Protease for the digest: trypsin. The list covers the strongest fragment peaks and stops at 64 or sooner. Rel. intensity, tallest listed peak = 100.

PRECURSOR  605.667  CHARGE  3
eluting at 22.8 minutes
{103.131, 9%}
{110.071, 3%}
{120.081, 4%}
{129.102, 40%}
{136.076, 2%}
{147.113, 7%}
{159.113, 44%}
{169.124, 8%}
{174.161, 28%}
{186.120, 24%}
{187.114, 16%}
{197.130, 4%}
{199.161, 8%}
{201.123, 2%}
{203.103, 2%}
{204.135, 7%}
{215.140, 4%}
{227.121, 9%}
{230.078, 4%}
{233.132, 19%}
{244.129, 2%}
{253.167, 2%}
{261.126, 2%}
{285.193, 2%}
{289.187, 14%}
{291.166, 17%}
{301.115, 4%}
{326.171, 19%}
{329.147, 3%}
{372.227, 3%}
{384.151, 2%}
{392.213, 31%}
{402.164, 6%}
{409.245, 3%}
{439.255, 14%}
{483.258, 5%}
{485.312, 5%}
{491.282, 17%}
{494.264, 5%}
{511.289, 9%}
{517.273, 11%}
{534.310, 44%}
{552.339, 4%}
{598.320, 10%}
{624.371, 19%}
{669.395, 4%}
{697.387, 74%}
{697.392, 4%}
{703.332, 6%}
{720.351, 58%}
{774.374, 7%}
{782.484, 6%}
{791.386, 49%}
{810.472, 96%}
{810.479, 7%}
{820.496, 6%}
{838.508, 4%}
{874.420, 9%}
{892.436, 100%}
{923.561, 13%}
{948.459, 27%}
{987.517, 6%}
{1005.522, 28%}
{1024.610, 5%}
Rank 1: SVGKPEVLITANDVTSGK
Reliability: 0.99
Molecular formula: C78H135N21O28
Calculated monoisotopic mass: 1813.9785 Da
Intensity explained: 69%
Measured neutral mass: 1813.979 Da
Peak annotations:
* 129.102 = y1-H2O
* 147.113 = y1
* 159.113 = a2
* 197.130 = int IT-H2O
* 201.123 = int VT
* 204.135 = y2
* 215.140 = int IT
* 230.078 = int ND
* 244.129 = b3
* 285.193 = int VGK
* 291.166 = y3
* 301.115 = int AND
* 326.171 = int PEV
* 329.147 = int NDV
* 372.227 = b4
* 392.213 = y4
* 402.164 = int TAND
* 439.255 = int PEVL
* 491.282 = y5
* 494.264 = y10-H2O++
* 552.339 = int PEVLI
* 598.320 = b6
* 669.395 = a7
* 697.387 = b7
* 703.332 = y7-NH3
* 720.351 = y7
* 791.386 = y8
* 810.472 = b8
* 874.420 = y9-H2O
* 892.436 = y9
* 923.561 = b9
* 987.517 = y10-H2O
* 1005.522 = y10
* 1024.610 = b10